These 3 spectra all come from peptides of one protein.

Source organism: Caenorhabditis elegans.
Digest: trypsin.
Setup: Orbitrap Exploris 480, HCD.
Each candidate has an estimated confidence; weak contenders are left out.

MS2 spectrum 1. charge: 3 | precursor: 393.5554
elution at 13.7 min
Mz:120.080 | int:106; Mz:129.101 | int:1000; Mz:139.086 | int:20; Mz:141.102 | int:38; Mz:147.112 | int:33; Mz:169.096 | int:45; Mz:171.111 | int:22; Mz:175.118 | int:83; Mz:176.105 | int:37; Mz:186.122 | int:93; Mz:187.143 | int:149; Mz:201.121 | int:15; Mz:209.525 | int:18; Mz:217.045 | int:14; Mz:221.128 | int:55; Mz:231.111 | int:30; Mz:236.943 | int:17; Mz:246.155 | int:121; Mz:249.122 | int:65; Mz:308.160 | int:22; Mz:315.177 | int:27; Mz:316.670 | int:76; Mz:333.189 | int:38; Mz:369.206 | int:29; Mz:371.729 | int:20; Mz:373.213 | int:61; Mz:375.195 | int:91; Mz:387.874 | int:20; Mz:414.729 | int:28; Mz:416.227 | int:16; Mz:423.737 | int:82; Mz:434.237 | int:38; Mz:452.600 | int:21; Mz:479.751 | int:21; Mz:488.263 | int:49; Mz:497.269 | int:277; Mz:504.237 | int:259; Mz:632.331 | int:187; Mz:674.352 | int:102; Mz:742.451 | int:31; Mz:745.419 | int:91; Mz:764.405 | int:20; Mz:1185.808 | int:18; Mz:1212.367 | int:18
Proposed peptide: GKFTIKEEAR, 99%
Annotation: 497.27 y8²⁺, 504.24 y4, 632.33 y5, 246.16 y2, 120.08 imm. F, 186.12 b2, 375.20 y3, 745.42 y6, 175.12 y1, 423.74 y7²⁺, 316.67 y5²⁺, 249.12 int(FT), 373.21 y6²⁺, 221.13 int(FT-CO), 488.26 y8-H2O²⁺, 169.10 b2-NH3, 333.19 b3, 434.24 b4, 231.11 int(FT-H2O), 414.73 y7-H2O²⁺, 315.18 b3-H2O, 308.16 y5-NH3²⁺, 387.87 p-NH3³⁺, 416.23 b4-H2O

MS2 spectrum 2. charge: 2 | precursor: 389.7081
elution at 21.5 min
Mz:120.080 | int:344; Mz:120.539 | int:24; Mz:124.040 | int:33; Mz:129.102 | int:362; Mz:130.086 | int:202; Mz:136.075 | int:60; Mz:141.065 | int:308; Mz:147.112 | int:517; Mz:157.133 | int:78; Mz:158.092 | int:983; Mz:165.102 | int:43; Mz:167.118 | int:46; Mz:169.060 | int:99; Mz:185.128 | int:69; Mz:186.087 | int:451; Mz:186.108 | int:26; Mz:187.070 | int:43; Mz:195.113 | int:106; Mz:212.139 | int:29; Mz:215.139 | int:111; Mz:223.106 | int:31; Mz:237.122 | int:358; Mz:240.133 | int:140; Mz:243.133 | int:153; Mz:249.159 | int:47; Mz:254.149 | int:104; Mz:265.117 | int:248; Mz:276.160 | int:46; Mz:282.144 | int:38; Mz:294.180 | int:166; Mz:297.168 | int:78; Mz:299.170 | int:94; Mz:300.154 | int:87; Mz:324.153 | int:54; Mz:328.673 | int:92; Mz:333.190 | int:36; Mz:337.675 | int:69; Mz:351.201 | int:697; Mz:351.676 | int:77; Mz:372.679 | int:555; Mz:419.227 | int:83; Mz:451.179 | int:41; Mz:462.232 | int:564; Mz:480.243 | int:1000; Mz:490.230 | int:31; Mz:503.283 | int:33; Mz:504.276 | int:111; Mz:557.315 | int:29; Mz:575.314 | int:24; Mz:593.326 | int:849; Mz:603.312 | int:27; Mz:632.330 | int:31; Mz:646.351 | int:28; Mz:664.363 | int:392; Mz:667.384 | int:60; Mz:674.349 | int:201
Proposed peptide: NAIEGFK, 99%
Annotation: 480.24 y4, 158.09 a2, 593.33 y5, 351.20 y3, 462.23 y4-H2O, 147.11 y1, 186.09 b2, 664.36 y6, 129.10 y1-H2O, 120.08 imm. F, 130.09 y1-NH3, 294.18 y2, 243.13 int(IE), 215.14 int(IE-CO), 169.06 b2-NH3, 299.17 b3, 300.15 int(IEG), 297.17 y5²⁺, 157.13 int(AI-CO), 185.13 int(AI), 187.07 int(EG), 282.14 b3-NH3, 333.19 y3-H2O, 646.35 y6-H2O, 575.31 y5-H2O

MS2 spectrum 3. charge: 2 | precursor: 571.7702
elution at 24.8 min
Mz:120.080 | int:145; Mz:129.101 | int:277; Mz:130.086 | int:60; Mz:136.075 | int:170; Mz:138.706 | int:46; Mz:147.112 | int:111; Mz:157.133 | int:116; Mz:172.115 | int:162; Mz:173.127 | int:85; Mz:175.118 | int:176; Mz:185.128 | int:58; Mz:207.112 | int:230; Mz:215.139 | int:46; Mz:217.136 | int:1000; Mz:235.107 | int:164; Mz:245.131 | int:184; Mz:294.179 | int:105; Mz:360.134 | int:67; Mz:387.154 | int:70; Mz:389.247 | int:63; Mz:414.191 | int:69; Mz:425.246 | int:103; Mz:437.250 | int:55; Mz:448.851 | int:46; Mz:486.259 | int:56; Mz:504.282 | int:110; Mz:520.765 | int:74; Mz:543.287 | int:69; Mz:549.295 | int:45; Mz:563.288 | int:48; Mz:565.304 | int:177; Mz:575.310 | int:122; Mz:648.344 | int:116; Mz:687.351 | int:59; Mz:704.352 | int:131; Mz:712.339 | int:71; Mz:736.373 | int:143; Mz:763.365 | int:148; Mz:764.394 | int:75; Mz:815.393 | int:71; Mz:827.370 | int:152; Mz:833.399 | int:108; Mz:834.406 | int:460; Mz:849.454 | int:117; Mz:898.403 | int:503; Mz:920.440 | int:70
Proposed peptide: MIADM(ox)GAYVR, 99%
Annotation: 217.14 a2, 898.40 y8, 834.41 y8-CH4SO, 245.13 b2, 565.30 y5, 175.12 y1, 136.08 imm. Y, 827.37 y7, 763.37 y7-CH4SO, 648.34 y6-CH4SO, 712.34 y6, 414.19 y7²⁺, 437.25 y3

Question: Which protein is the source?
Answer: Eukaryotic translation initiation factor 2 subunit 1 (eif-2alpha, Q9BKU3).

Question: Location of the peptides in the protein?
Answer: MIADMGAYVR (23-32), NAIEGFK (256-262), GKFTIKEEAR (263-272).

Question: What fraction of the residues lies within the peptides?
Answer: Covered residues: 27/342 (8%).